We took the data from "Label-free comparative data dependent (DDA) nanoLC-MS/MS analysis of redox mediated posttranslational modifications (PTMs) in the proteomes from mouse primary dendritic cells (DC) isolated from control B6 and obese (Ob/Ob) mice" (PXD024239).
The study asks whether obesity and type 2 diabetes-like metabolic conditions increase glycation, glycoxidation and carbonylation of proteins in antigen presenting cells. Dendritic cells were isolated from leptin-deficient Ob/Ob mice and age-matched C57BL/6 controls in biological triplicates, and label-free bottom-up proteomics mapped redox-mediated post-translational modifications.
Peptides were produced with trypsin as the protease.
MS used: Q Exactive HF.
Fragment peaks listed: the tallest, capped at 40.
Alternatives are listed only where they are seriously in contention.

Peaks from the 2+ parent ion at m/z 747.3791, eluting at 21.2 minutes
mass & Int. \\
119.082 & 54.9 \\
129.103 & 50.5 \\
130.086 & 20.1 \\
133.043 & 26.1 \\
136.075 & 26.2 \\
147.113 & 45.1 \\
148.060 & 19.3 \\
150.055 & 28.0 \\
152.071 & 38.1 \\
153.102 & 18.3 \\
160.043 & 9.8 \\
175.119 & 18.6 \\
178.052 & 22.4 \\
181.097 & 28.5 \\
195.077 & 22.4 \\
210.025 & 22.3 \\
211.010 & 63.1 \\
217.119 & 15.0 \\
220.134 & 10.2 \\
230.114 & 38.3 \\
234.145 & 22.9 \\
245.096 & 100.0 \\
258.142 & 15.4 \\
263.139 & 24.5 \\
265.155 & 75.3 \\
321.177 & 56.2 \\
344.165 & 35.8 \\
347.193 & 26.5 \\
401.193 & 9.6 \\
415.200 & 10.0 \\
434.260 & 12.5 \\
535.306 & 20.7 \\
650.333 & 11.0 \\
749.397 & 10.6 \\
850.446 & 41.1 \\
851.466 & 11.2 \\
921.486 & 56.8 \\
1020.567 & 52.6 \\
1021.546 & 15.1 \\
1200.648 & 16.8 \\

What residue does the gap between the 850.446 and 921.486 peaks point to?
Gap 71.040: alanine (A), residue mass 71.037.

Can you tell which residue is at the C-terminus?
Lysine, written K.

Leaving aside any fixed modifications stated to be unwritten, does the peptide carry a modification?
Yes, this peptide has oxidation on M4.

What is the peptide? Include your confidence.
1. TQPM(+15.99)VATTTTVAEK (confidence 0.99)

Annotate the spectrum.
129.103 -> y1-H2O, 130.086 -> y1-NH3, 147.113 -> y1, 230.114 -> b2, 258.142 -> y2-H2O, 344.165 -> int PM(+15.99)V, 347.193 -> y3, 415.200 -> int PM(+15.99)VA, 749.397 -> y7, 850.446 -> y8, 921.486 -> y9, 1020.567 -> y10, 1200.648 -> y12-CH4SO

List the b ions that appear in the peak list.
b2.

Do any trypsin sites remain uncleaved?
No missed sites.

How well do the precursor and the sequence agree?
Theoretical m/z 747.3794; mass error -0.4 ppm.